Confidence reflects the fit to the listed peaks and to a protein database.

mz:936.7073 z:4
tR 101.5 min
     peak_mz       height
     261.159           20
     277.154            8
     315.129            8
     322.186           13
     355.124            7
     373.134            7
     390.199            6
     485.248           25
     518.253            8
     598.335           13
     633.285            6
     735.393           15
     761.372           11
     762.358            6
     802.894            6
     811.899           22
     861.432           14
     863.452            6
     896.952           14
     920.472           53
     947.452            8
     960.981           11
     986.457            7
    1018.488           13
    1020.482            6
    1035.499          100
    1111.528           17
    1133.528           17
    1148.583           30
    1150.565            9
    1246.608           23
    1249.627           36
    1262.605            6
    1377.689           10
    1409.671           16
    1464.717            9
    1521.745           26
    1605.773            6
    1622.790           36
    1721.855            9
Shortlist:
  FIENEEGKWLYLGEDGAAVTGSQTIN[+0.9840]GQHLYFR: 0.99
Elemental formula: C169H247N43O54
Monoisotopic mass: 3742.7904 Da
Mass error: +2.6 ppm
Bonds covered: 25 of 32
Protein match: Glucosyltransferase-I (gtfB, P08987)
Precursor neutral mass: 3742.800 Da
Fragment ions:
| m/z | ion |
|---|---|
| 322.186 | y2 +FR |
| 485.248 | y3 +Y |
| 598.335 | y4 +L |
| 735.393 | y5 +H |
| 863.452 | y6 +Q |
| 920.472 | y7 +G |
| 1035.499 | y8 +N[+0.9840] |
| 518.253 | y8^2 |
| 1148.583 | y9 +I |
| 1249.627 | y10 +T |
| 1377.689 | y11 +Q |
| 1464.717 | y12 +S |
| 1521.745 | y13 +G |
| 761.372 | y13^2 |
| 1622.790 | y14 +T |
| 811.899 | y14^2 |
| 1721.855 | y15 +V |
| 861.432 | y15^2 |
| 896.952 | y16^2 +A |
| 960.981 | y18^2 +GA |
| 1018.488 | y19^2 +D |
| 1111.528 | y21^2 +GE |
| 261.159 | b2 +FI |
| 390.199 | b3 +E |
| 633.285 | b5 +NE |
| 947.452 | b8 +EGK |
| 1133.528 | b9 +W |
| 1246.608 | b10 +L |
| 1409.671 | b11 +Y |
| 1605.773 | y14-17 |
| 802.894 | y14-18^2 |
| 277.154 | LY internal |
| 315.129 | DGAA internal |
| 355.124 | ENE-18 internal |
| 373.134 | ENE internal |

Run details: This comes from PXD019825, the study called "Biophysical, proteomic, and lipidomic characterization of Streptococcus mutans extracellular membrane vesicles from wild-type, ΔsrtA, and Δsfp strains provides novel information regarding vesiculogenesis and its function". Source organism: Streptococcus mutans serotype C. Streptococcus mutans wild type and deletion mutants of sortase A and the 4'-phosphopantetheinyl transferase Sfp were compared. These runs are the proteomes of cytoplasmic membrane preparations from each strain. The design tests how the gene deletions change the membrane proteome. Recorded for this sample: material: cytoplasmic membrane; medium: Terleckyj defined medium; genotype: srtA deletion. Enzyme used for proteolysis: trypsin. Spectra were acquired on Q Exactive HF.